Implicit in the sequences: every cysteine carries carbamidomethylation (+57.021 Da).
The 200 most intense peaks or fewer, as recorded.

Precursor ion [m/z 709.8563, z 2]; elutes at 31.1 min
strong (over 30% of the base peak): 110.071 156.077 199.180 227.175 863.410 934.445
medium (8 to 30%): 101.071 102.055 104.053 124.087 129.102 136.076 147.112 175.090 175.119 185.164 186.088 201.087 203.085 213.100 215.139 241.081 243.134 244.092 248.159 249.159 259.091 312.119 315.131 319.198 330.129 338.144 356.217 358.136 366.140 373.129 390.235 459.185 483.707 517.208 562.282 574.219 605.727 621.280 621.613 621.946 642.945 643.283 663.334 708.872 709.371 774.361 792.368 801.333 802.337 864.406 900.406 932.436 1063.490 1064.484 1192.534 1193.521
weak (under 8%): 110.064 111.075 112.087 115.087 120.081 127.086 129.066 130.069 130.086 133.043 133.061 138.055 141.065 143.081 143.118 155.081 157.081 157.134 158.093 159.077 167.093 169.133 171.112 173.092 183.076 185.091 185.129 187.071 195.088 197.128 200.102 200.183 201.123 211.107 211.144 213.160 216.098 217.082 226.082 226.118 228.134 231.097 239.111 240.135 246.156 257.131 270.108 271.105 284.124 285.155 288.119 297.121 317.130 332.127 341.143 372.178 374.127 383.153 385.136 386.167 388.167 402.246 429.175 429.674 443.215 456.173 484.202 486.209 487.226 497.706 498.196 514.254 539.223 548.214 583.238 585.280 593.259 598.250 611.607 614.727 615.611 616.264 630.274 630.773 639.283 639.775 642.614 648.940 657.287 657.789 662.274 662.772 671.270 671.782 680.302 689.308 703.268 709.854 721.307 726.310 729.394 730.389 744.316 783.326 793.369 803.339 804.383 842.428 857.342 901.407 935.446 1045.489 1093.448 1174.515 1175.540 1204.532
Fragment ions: y1 +K (147.11); y2 +T (248.16); y3 +A (319.20); y4 +A (390.24); y6 +GD (562.28); y7 +T (663.33); y8 +E (792.37); y9 +A (863.41); y10 +A (934.45); y11 +E (1063.49); y12 +E (1192.53); b2 +LL (227.18); b3 +E (356.22); y1-H2O (129.10); y1-NH3 (130.09); y8-H2O (774.36); y11-H2O (1045.49); y12-H2O (1174.52); a2 (199.18); prec^2 (709.85); internal GDA (244.09); internal ETG-H2O (270.11); internal ETG (288.12); internal EEA-H2O (312.12); internal GDAA (315.13); internal EEA (330.13); internal LEE (372.18); internal LEEA (443.22); Imm-E (102.06); a2 iso1 (200.18); y8 iso1 (793.37); y9 iso1 (864.41); y10 iso1 (935.45); y11 iso1 (1064.48)
Best hit: LLEEAAETGDAATK 99%
Modified residues: none
Elemental formula: C59H99N15O25
Precursor error: +3.1 ppm
Share of listed intensity explained: 33%
Observed mass: 1417.698 Da
Order not fixed by the main ion series: G9-D10

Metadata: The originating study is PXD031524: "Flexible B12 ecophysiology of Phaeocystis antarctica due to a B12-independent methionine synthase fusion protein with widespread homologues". The sample material stems from Phaeocystis antarctica. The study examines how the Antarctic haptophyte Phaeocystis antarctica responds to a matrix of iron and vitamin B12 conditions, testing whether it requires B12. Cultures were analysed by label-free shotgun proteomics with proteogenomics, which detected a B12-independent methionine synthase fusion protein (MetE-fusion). The digestion used trypsin. The mass spectrometer used for acquisition was Q Exactive.